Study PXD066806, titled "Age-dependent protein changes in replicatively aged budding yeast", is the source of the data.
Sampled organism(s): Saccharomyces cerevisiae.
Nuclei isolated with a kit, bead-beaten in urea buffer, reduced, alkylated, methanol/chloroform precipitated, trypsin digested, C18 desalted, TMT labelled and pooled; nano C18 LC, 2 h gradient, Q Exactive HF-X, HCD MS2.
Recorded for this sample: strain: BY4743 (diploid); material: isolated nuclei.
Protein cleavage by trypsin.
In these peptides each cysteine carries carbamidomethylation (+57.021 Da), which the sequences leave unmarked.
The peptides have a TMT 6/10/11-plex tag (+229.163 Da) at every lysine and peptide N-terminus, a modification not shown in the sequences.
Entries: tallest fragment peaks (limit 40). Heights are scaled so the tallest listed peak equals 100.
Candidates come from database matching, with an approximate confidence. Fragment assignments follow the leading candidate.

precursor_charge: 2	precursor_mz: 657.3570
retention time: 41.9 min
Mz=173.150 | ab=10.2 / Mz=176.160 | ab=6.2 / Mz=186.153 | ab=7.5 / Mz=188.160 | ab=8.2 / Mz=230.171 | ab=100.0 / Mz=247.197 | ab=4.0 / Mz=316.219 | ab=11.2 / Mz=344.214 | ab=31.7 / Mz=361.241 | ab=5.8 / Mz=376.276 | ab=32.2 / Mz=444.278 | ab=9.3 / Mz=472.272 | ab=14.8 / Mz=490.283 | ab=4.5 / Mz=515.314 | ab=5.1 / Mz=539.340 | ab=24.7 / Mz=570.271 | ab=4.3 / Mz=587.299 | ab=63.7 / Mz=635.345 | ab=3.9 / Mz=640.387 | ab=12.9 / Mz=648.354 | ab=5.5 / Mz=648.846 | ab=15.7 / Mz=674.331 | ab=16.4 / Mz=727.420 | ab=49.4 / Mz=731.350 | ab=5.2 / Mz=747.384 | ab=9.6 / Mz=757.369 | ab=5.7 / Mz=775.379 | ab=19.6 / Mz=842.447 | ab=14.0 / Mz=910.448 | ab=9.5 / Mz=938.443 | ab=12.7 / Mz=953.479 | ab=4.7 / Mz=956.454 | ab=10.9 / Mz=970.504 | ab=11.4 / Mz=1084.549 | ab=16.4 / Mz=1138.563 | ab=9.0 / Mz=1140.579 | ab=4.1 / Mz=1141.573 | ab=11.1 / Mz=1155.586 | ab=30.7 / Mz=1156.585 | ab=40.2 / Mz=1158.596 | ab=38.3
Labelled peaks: 230.171: cleaved tag | 316.219: a1 | 344.214: b1 | 376.276: y1 | 444.278: a2 | 472.272: b2 | 539.340: y2 | 570.271: b3-NH3 | 587.299: b3 | 640.387: y3 | 648.354: prec-H2O(2+) | 648.846: prec-NH3(2+) | 674.331: b4 | 727.420: y4 | 747.384: a5 | 757.369: b5-H2O | 775.379: b5 | 842.447: y5 | 910.448: a6 | 938.443: b6 | 953.479: y6-NH3 | 970.504: y6
Assignment: NQDSTYK [almost certain, 99%]
Chemical formula: C51[13C]8H94N12[15N]2O19
Intensity explained: 68%
Bond coverage: 6 of 6
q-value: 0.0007
Residues whose order the peaks leave open: none